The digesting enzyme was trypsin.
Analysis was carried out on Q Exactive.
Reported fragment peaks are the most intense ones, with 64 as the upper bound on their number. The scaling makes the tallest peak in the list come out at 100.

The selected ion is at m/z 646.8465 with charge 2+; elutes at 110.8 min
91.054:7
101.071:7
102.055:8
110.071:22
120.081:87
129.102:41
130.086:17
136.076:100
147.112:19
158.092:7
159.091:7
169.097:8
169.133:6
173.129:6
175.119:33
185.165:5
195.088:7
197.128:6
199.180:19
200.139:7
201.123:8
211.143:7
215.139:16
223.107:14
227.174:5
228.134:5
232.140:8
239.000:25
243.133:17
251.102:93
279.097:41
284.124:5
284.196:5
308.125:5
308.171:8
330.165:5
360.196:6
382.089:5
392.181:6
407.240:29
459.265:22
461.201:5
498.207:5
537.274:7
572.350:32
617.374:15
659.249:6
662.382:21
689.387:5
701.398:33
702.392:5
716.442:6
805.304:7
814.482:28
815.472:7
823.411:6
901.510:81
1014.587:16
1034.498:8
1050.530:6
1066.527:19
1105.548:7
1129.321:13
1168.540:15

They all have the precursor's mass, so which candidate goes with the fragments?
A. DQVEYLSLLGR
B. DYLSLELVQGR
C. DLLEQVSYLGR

Option B. For the b and y ions, the match counts are 2 for A, 11 for B and 2 for C.

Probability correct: 0.99
What each peak is:
- immonium Q, 101.071
- immonium E, 102.055
- immonium Y, 136.076
- y(1)-NH3, 158.092
- internal LS-CO, 173.129
- y(1), 175.119
- internal VQ-CO, 200.139
- internal LS, 201.123
- internal LE-CO, 215.139
- internal VQ, 228.134
- y(2), 232.140
- internal LE, 243.133
- a(2), 251.102
- b(2), 279.097
- internal SLE, 330.165
- y(3), 360.196
- b(3), 392.181
- y(4), 459.265
- b(4)-H2O, 461.201
- y(5), 572.350
- y(6), 701.398
- y(7), 814.482
- y(8), 901.510
- y(9), 1014.587